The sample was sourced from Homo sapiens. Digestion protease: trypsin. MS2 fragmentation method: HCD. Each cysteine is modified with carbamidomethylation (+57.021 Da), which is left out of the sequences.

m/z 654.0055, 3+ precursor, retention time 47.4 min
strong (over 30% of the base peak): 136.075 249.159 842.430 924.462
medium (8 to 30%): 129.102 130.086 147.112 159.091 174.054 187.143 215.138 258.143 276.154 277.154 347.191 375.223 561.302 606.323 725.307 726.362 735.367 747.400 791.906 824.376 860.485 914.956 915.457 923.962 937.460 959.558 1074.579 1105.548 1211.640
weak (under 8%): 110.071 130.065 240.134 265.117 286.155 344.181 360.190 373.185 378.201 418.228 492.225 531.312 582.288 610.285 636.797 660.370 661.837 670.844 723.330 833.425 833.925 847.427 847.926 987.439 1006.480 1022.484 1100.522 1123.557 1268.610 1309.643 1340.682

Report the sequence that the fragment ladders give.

Precursor neutral mass is 1958.995 Da (m/z 654.0055, charge state 3+).

Beginning at water plus a proton (19.018), read the y ions from the C-terminus:
y1 147.112: +128.094 = K
y2 276.154: +129.042 = E
y3 375.223: +99.069 = V
y4 561.302: +186.079 = W
y5 660.370: +99.068 = V
y6 747.400: +87.030 = S
y7 860.485: +113.085 = L/I
y8 959.558: +99.073 = V
y9 1074.579: +115.021 = D
y10 1211.640: +137.061 = H
y11 1340.682: +129.042 = E
Beyond the last y ion, up to the whole peptide (MH+): 619.32 = an unresolved gap

Beginning at a proton (1.007), read the b ions from the N-terminus:
b2 277.154: +276.147 = a gap that may be L/I + Y (this step gives no order)
b3 378.201: +101.047 = T
b? 1100.522: +722.321 = an unresolved gap

Between the cleavages of b 378.201 and y 1340.682, by the precursor mass: 242.13 = a gap that may be E + L/I, or K + N (this step gives no order)

These singly charged ions give only part of the sequence: [276.147 Da]T[242.13 Da]EHDVLSVWVEK. Each L may be isoleucine.

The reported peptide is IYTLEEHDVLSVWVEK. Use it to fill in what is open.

Gap 276.147 -> IY (276.147)
Gap 242.13 -> LE (242.127)
Total: 1958.999 Da calculated, 1958.995 Da from the precursor.

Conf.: firm
Ion assignments:
110.071 immonium H
129.102 y1-H2O
130.086 y1-NH3
136.075 immonium Y
147.112 y1
159.091 immonium W
187.143 int(TL-CO)
215.138 int(TL)
249.159 a2
258.143 y2-H2O
265.117 int(YT)
276.154 y2
277.154 b2
286.155 int(VW)
344.181 int(TLE)
360.190 b3-H2O
373.185 int(SVW)
375.223 y3
378.201 b3
492.225 b8-H2O(2+)
561.302 y4
606.323 y10(2+)
660.370 y5
661.837 y11-H2O(2+)
670.844 y11(2+)
726.362 y12-H2O(2+)
735.367 y12(2+)
747.400 y6
791.906 y13(2+)
833.425 y14-H2O(2+)
833.925 b14-H2O(2+)
842.430 y14(2+)
860.485 y7
914.956 y15-H2O(2+)
915.457 y15-NH3(2+)
923.962 y15(2+)
924.462 y15(2+) 13C
959.558 y8
1074.579 y9
1100.522 b9
1211.640 y10
1340.682 y11